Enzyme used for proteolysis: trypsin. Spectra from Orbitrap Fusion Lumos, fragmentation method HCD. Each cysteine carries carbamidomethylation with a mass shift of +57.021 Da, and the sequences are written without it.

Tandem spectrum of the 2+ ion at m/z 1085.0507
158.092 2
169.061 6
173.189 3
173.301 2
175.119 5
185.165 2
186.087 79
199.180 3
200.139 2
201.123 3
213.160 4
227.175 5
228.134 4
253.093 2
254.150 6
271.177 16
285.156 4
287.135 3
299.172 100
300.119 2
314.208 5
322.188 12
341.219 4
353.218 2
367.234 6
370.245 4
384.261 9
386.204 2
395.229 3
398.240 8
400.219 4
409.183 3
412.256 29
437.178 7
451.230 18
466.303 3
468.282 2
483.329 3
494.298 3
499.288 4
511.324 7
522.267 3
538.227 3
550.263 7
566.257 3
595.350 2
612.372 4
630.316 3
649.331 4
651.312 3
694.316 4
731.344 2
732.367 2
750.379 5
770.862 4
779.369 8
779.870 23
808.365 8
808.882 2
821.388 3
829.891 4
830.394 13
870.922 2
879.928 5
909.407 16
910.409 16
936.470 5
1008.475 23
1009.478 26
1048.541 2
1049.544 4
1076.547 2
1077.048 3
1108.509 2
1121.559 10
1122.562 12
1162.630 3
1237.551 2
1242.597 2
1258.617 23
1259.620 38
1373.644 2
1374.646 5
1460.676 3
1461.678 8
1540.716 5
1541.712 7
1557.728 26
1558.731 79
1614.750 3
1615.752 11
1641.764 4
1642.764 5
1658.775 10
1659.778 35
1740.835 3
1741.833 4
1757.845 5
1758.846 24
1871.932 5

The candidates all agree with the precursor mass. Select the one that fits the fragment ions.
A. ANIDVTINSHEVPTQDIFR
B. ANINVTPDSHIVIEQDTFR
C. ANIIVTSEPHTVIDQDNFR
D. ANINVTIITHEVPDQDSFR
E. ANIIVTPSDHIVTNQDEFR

E
b and y ions matched in the spectrum: 5 for A, 5 for B, 13 for C, 5 for D and 23 for E.

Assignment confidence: confident
Marked peaks:
b3 299.172
b2 186.087
b4 412.256
y13 1557.728
y8 isotope 1009.478
y8 1008.475
y10 1258.617
y3 451.230
y7 isotope 910.409
y7 909.407
a3 271.177
y9 isotope 1122.562
y2 322.188
y14 1658.775
y9 1121.559
a4 384.261
y6 808.365
y13^2+ 779.369
int. PSDH 437.178
b5 511.324
int. PSDHI 550.263
y13-NH3 isotope 1541.712
b2-NH3 169.061
y13-NH3 1540.716
y1 175.119
y14-NH3 isotope 1642.764
y15 1757.845
int. II 227.175
int. IVT 314.208
int. NI 228.134
b6 612.372
int. NII 341.219
y14^2+ 829.891
int. IV 213.160
int. PSDHIV 649.331
y14-NH3 1641.764
y13-NH3^2+ 770.862
y5 694.316
int. VT 201.123
parent-NH3^2+ isotope 1077.048
int. II-CO 199.180
a5 483.329
y12 1460.676
b5-NH3 494.298
b4-NH3 395.229
y4 566.257
a2 158.092
int. PSD 300.119
int. NI-CO 200.139
y11 1373.644
b10 1048.541
parent-NH3^2+ 1076.547
int. IV-CO 185.165
int. DH 253.093
b6-NH3 595.350